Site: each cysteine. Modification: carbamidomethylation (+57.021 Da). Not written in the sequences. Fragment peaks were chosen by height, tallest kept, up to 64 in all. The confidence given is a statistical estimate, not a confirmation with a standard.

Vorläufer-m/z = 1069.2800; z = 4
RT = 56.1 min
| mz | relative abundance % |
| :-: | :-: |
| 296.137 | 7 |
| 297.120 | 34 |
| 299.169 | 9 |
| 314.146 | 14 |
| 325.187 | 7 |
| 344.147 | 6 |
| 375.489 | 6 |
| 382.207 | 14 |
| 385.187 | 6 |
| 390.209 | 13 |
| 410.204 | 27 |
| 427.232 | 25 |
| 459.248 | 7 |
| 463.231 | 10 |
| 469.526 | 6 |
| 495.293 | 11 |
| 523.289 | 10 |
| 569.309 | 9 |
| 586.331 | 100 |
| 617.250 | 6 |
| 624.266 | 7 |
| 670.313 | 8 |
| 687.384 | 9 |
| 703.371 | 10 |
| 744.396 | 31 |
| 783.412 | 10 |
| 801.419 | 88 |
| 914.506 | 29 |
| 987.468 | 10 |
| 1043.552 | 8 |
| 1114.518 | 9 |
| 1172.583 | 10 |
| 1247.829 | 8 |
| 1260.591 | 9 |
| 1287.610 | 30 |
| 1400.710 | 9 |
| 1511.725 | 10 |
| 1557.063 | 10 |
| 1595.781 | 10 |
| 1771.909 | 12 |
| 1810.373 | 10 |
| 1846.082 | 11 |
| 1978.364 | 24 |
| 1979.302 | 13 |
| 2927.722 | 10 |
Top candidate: QGQIIYN[+0.9840]WQGAQSTQDEVAASAILTAQLDEELGGTPVQSR (0.45); else QGQIIYNWQGAQSTQDEVAASAILTAQLDEELGGTPVQSR at M+1 (0.35); else QGQIIYNWQ[+0.9840]GAQSTQDEVAASAILTAQLDEELGGTPVQSR (0.05)
Source protein: Gelsolin (GSN, P06396)
Peak identities (best match):
mz,ion
296.137,b3-18
297.120,b3-17
299.169,internal GQI
314.146,b3
325.187,internal PVQ
344.147,internal DEV
390.209,y3
410.204,b4-17
427.232,b4
523.289,b5-17
569.309,y5-17
586.331,y5
687.384,y6
703.371,b6
744.396,y7
783.412,y8-18
801.419,y8
914.506,y9
987.468,b8-17
1043.552,y10
1114.518,b9-18
1172.583,y11
1260.591,b11
1287.610,y12
1400.710,y13
1511.725,y14-17

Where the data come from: Sample species: Homo sapiens. Digestion protease: trypsin. The peptide ions were fragmented by HCD.